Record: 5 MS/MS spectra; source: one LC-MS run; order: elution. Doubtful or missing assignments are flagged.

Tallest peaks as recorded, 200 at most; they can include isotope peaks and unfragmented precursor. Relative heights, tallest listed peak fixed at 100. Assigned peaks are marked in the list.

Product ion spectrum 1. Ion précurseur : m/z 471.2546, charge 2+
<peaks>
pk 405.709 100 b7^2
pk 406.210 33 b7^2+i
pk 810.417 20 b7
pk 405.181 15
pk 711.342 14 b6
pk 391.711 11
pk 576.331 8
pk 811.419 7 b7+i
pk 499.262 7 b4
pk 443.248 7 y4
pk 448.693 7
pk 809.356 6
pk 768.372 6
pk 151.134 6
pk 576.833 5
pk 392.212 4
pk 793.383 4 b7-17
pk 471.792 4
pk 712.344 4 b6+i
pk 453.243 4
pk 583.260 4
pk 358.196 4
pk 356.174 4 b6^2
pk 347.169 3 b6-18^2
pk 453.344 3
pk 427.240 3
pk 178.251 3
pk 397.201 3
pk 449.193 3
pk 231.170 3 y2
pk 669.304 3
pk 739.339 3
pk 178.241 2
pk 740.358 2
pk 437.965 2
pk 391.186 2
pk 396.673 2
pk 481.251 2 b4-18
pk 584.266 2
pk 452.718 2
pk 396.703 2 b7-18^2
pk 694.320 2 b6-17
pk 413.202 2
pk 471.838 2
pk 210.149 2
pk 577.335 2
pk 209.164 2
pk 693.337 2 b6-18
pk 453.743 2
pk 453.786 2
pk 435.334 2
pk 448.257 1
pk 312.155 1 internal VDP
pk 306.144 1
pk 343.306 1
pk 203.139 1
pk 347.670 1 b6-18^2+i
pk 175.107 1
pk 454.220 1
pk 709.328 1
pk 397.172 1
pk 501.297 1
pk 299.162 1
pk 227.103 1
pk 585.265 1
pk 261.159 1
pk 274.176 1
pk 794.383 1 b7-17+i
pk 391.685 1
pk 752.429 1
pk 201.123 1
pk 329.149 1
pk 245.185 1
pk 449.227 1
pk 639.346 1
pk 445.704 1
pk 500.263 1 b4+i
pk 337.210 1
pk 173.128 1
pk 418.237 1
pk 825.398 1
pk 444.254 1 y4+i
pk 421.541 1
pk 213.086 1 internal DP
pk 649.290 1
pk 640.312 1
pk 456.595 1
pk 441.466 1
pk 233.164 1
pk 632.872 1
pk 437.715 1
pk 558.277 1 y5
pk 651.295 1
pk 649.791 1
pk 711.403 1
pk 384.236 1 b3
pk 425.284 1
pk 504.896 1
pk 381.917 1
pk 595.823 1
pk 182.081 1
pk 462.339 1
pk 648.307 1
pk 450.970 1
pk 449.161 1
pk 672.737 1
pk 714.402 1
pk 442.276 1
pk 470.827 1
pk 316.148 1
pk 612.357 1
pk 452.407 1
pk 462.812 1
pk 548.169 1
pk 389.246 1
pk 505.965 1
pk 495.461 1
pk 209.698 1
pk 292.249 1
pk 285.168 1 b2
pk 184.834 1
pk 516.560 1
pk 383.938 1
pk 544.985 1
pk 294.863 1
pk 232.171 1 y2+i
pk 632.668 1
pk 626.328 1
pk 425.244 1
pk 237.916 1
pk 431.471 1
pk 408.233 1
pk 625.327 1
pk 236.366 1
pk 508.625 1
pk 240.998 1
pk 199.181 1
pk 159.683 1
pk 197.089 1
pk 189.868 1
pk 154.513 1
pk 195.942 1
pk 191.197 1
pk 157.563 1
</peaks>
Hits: {"QRVDPDVL": "fairly confident, 85%"}
Cleavages seen: 5 of 7

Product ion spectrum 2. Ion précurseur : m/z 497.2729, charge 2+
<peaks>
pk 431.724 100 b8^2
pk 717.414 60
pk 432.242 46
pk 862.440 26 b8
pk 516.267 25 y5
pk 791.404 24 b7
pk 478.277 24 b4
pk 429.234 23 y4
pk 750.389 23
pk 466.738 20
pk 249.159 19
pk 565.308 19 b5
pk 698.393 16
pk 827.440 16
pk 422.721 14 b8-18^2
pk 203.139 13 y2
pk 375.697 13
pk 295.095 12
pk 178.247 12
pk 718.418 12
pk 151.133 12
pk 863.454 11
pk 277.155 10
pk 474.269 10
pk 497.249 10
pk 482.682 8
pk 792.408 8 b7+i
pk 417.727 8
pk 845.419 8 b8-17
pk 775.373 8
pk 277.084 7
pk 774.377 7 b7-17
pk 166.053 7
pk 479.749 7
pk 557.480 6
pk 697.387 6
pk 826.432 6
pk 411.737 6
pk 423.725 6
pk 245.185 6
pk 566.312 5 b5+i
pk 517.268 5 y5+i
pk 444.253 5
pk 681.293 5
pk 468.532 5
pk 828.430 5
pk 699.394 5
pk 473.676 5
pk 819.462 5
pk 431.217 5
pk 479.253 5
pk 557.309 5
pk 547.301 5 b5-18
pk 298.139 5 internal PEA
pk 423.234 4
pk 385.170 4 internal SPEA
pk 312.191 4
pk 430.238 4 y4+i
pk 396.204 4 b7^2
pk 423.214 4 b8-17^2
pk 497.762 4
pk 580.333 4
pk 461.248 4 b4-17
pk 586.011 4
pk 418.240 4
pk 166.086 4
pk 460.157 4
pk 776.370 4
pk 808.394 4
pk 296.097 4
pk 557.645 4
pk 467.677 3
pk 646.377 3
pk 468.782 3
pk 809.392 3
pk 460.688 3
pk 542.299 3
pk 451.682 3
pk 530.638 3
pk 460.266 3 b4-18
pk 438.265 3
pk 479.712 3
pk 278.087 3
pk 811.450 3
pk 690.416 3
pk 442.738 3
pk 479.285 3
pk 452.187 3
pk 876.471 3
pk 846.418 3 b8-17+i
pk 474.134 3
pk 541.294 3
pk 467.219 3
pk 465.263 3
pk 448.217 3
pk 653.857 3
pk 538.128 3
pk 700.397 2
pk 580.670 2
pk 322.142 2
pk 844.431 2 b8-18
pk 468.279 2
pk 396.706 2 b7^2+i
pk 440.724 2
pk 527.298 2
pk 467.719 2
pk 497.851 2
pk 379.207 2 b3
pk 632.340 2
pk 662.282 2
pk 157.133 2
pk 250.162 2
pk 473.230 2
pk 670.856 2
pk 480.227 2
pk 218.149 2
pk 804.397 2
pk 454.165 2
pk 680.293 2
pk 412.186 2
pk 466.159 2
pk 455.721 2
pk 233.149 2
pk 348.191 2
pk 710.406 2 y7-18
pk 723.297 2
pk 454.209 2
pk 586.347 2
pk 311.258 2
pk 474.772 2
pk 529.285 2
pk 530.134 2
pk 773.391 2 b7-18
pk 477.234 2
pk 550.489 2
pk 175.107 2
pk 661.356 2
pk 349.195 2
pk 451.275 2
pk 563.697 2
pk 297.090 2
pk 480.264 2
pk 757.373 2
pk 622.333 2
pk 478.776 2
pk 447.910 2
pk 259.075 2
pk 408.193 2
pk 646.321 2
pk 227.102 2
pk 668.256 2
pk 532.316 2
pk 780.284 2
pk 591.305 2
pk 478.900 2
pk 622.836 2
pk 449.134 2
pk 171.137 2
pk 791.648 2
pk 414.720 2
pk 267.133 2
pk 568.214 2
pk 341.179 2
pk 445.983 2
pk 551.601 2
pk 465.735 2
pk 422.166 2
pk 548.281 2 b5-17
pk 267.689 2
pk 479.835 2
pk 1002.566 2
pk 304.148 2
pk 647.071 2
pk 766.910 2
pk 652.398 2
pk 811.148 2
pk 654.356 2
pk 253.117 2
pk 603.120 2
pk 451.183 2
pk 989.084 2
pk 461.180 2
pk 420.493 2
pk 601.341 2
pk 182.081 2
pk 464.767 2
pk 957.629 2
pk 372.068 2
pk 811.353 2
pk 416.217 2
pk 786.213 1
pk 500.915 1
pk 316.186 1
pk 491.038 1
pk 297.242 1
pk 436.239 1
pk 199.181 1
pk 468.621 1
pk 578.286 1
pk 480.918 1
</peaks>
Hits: {"QHLVSPEAL": "confident, 99%"}
Cleavages seen: 5 of 8

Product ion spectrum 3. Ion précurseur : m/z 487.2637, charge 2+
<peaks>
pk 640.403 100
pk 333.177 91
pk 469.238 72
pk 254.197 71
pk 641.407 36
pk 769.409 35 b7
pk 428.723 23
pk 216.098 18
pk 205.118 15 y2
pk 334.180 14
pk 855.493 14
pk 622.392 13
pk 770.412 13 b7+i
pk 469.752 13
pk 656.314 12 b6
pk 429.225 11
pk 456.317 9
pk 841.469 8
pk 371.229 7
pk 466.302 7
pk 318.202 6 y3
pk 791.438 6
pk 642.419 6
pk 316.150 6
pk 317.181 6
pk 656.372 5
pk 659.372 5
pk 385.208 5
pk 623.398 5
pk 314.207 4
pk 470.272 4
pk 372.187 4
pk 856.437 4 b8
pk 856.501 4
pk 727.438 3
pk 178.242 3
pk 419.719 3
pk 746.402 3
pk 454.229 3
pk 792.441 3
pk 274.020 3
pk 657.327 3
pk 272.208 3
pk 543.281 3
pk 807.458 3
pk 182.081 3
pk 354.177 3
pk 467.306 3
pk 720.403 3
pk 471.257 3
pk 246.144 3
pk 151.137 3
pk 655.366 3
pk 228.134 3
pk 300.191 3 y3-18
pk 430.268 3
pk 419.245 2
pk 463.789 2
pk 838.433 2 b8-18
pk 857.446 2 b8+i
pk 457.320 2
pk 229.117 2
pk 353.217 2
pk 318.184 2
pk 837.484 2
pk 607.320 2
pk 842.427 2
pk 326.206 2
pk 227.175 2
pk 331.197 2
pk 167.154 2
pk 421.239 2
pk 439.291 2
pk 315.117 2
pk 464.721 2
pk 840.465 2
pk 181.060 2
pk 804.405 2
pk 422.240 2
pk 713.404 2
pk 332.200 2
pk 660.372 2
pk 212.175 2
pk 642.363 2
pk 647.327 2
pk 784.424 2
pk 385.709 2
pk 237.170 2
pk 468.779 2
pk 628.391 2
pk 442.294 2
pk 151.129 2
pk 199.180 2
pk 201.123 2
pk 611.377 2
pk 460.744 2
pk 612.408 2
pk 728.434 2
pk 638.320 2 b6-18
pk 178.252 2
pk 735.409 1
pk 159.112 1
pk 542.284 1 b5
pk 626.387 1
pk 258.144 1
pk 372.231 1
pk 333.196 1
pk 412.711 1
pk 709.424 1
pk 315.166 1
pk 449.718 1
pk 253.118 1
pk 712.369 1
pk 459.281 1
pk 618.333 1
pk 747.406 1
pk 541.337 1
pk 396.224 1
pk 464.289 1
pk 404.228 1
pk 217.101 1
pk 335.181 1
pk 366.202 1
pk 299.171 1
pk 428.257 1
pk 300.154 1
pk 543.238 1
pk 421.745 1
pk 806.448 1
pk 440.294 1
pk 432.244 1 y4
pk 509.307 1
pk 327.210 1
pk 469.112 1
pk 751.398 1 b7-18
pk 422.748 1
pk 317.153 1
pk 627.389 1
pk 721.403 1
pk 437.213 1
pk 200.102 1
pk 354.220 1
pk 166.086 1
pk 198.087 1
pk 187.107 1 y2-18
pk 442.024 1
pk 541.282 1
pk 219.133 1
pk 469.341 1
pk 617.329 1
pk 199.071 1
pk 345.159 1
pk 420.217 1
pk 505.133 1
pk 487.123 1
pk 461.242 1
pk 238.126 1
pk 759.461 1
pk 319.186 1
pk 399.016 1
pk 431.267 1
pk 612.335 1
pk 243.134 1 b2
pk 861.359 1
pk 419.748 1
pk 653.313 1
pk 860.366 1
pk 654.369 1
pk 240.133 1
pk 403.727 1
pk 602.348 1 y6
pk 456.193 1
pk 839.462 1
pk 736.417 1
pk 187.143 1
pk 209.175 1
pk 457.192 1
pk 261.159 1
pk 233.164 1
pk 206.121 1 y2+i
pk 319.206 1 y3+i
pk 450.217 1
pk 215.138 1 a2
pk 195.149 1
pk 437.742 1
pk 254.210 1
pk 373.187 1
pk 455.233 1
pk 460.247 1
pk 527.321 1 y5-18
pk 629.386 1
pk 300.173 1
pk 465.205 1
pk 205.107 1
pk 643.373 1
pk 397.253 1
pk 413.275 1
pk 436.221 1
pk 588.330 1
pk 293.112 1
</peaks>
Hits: {"ELEGLNISV": "leaning, 75%"}
Apparently also in the isolation window: DAVHAILAY [z=2] - y1 182.08, y2 253.12, y3 366.20, b6 607.32, b7 720.40, b8 791.44

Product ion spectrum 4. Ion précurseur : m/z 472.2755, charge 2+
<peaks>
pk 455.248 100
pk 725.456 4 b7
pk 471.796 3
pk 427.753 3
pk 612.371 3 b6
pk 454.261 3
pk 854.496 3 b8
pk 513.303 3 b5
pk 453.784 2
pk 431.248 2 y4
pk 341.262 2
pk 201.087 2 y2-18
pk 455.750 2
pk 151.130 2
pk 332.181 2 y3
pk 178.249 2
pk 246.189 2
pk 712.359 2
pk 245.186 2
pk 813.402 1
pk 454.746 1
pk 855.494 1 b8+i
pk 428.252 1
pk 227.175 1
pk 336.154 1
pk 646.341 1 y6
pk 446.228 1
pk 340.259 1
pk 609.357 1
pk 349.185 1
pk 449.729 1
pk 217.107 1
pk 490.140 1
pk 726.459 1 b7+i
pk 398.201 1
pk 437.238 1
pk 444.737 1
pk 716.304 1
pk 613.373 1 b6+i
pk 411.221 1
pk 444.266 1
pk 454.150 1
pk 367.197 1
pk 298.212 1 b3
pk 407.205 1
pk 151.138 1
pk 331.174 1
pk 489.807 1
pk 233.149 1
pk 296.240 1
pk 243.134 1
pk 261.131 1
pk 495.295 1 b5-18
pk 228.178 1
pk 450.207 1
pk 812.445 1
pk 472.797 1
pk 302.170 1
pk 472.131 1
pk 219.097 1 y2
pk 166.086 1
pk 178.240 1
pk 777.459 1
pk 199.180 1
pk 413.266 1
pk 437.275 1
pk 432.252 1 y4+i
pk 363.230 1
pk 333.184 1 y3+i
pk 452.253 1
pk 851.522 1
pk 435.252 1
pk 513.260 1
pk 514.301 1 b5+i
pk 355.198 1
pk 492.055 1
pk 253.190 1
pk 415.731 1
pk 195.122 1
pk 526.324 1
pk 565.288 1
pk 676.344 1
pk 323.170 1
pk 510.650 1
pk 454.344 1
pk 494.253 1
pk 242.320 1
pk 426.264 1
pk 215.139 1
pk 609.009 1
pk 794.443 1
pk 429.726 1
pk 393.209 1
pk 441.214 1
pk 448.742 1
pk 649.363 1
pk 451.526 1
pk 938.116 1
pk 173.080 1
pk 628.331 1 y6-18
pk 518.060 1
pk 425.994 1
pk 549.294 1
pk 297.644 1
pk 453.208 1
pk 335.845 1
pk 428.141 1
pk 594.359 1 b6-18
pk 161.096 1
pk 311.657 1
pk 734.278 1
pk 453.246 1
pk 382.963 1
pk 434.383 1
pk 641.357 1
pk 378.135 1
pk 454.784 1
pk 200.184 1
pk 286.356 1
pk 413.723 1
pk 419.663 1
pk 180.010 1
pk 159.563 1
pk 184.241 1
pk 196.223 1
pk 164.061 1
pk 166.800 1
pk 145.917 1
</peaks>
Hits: {"ALISQVLEA": "leaning, 70%", "AKLAEVLEA": "doubtful, 15%"}
The fragments do not clearly separate these candidates.
Apparently also in the isolation window: LHGWAFTL [z=2] - y2 233.15, b4 494.25, b5 565.29, b6 712.36, b7 813.40

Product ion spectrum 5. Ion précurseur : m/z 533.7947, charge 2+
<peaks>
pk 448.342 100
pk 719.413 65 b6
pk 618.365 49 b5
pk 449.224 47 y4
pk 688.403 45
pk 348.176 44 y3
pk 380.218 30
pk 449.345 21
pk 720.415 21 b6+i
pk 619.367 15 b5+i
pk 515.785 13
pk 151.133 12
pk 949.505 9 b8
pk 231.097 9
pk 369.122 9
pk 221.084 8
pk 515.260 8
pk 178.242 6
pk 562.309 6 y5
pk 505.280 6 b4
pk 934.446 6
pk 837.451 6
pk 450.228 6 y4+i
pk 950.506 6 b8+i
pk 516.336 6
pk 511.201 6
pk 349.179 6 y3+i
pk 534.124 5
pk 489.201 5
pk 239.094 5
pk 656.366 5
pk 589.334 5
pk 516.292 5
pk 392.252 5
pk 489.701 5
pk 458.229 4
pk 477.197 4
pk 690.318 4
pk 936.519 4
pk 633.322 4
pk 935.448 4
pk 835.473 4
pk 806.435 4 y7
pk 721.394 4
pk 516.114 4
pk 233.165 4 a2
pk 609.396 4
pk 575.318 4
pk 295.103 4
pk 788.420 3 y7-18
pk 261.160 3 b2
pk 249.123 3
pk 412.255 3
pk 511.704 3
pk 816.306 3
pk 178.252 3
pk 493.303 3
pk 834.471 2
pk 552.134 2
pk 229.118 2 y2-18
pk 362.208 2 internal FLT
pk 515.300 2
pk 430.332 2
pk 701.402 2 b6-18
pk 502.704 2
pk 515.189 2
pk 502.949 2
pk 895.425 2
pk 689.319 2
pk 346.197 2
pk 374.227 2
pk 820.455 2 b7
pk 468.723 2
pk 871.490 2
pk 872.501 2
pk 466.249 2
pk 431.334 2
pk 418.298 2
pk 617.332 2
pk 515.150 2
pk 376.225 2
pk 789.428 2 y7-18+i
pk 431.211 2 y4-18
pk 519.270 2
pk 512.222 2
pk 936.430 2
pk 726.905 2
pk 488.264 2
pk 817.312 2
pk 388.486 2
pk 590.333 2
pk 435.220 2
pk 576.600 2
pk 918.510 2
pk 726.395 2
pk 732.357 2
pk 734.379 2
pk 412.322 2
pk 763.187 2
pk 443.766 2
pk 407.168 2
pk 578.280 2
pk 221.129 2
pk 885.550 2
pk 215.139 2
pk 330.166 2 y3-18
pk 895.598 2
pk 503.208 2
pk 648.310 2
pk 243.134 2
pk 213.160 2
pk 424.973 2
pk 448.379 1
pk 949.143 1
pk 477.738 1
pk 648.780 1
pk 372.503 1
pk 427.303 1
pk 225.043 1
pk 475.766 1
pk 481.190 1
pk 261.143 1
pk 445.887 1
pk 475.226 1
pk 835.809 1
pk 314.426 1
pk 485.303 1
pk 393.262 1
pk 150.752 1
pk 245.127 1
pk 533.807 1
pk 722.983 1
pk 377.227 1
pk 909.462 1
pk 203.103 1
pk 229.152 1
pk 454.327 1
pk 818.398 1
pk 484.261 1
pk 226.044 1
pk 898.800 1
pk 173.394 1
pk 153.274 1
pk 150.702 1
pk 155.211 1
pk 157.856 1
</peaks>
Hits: {"FLPFLTTEV": "confident, 99%"}
Cleavages seen: 6 of 8
Apparently also in the isolation window: VLAQYIFTL [z=2] - b2 213.16, y3 380.22, b4 412.26, y4 493.30, b5 575.32, y5 656.37, b6 688.40, b7 835.47, b8 936.52

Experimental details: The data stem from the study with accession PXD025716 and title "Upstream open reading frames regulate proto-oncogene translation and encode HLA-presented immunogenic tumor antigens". The sample material stems from Homo sapiens. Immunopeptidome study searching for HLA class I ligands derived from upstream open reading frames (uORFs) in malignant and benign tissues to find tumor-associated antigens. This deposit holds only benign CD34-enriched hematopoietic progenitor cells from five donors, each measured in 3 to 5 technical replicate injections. Recorded for this sample: material: CD34-enriched hematopoietic progenitor cells from mobilized blood; clinical group: benign (no hematological malignancy); extract: HLA class I peptides (W6/32 immunoaffinity); method: nano-LC-MS/MS, Orbitrap Fusion Lumos, CID, positive. No protease step here; the peptides were measured undigested. MS/MS fragmentation: CID.